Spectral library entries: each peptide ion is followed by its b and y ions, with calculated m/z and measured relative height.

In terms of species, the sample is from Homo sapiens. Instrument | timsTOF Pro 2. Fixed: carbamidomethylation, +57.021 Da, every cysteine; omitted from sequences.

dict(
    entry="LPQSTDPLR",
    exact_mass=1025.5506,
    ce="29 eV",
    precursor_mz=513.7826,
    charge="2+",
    masses=np.array([211.144,339.203,385.256,426.235,500.283,601.330,642.309,688.362,739.362,816.421,852.446,913.474]),
    heights=np.array([55,14,86,31,19,55,60,88,24,100,25,53]),
    label=["b2","b3","y3","b4","y4","y5","b6","y6","b7","y7","b8","y8"]
)

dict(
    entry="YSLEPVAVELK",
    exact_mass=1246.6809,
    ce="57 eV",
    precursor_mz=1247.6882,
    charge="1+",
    masses=np.array([260.197,488.308,493.229,559.345,590.282,658.413,689.350,755.466,760.388,859.456,884.509,988.499,997.593,1101.583]),
    heights=np.array([49,48,11,100,73,33,8,73,50,58,34,38,52,48]),
    label=["y2","y4","b4","y5","b5","y6","b6","y7","b7","b8","y8","b9","y9","b10"]
)

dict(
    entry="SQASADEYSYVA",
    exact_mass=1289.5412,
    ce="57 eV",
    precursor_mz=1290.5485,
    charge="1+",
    masses=np.array([287.135,445.204,560.231,602.282,689.274,731.325,846.352,852.337,917.389,939.369,1004.421,1075.458,1102.432,1201.501,1203.516]),
    heights=np.array([44,26,61,58,92,43,36,100,27,82,45,12,25,95,37]),
    label=["b3","b5","b6","y5","b7","y6","y7","b8","y8","b9","y9","y10","b10","b11","y11"]
)

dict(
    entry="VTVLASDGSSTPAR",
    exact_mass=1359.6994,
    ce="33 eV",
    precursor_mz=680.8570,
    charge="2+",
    masses=np.array([343.209,413.276,531.289,571.345,675.342,743.393,790.369,877.401,948.438,1061.522,1160.591]),
    heights=np.array([27,49,30,38,44,17,70,100,65,27,9]),
    label=["y3","b4","y5","b6","y7","b8","y8","y9","y10","y11","y12"]
)

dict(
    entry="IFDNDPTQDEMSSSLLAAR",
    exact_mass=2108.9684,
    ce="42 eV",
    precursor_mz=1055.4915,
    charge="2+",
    masses=np.array([246.156,430.277,543.361,605.257,702.309,717.425,804.457,935.498,1064.541,1175.485,1179.567]),
    heights=np.array([88,40,43,53,29,100,34,12,55,41,48]),
    label=["y2","y4","y5","b5","b6","y7","y8","y9","y10","b10","y11"]
)

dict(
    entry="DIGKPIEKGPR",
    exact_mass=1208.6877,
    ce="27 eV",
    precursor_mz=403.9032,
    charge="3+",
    masses=np.array([329.193,398.737,457.288,491.296,511.287,586.331,699.415,796.468]),
    heights=np.array([9,49,10,22,27,22,21,100]),
    label=["y3","y7(2+)","y4","y9(2+)","b5","y5","y6","y7"]
)

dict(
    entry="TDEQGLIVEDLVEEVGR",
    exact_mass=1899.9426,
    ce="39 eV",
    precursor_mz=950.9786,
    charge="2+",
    masses=np.array([460.251,474.183,531.205,589.294,644.289,688.362,757.373,801.446,856.441,916.473,985.484,1045.516,1100.511,1144.584,1213.595,1257.668,1312.663,1370.753]),
    heights=np.array([44,80,52,88,62,100,54,53,55,27,34,23,71,59,20,21,12,35]),
    label=["y4","b4","b5","y5","b6","y6","b7","y7","b8","y8","b9","y9","b10","y10","b11","y11","b12","y12"]
)

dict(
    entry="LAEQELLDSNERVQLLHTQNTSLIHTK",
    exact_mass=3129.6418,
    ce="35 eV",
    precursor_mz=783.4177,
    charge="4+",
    masses=np.array([314.171,385.219,442.230,498.303,571.272,571.812,611.388,640.341,684.356,698.420,749.381,753.425,797.440,799.467,813.410,817.455,912.467,913.510,999.499,1041.569,1045.547,1110.098,1142.616,1167.612,1224.154]),
    heights=np.array([38,50,9,38,86,57,86,69,48,76,100,65,18,26,86,60,31,77,9,11,24,64,21,47,60]),
    label=["b3","y3","b4","y4","b5","y10(2+)","y5","y11(2+)","b6","y6","b13(2+)","y13(2+)","b7","y7","b14(2+)","y14(2+)","b8","y8","b9","y9","b18(2+)","y19(2+)","y10","y20(2+)","y21(2+)"]
)